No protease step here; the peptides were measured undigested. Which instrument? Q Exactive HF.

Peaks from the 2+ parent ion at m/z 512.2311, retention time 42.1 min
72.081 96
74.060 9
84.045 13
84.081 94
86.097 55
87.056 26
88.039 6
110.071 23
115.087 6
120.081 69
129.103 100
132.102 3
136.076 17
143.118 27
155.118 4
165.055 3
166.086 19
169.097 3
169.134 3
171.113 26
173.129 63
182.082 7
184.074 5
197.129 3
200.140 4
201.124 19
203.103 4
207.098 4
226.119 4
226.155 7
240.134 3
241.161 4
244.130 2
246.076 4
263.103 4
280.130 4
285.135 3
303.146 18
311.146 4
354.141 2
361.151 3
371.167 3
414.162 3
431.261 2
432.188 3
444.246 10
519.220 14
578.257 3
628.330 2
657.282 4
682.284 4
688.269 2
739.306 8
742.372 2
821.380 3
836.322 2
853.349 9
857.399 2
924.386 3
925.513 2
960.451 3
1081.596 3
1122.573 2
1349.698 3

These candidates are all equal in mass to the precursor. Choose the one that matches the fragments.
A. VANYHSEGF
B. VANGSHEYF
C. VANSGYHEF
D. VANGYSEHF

Choice D (VANGYSEHF).

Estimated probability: 99%
Peak identities: imm V = 72.081, imm E-H2O = 84.045, imm N = 87.056, imm H = 110.071, imm F = 120.081, imm Y = 136.076, a(2)+ = 143.118, y(1)+ = 166.086, b(2)+ = 171.113, y(2)-H2O+ = 285.135, y(2)+ = 303.146, internal-SEH = 354.141, y(6)-H2O++ = 361.151, y(3)+ = 432.188, y(4)+ = 519.220, y(5)+ = 682.284, y(6)+ = 739.306, y(7)-NH3+ = 836.322, y(7)+ = 853.349, y(8)+ = 924.386
Likely also present: SLKDPSNNF/2 at m/z 511.25, with b(2)+ = 201.124, y(2)+ = 280.130, b(4)+ = 444.246, y(5)+ = 578.257, b(6)+ = 628.330, b(7)+ = 742.372, y(7)+ = 821.380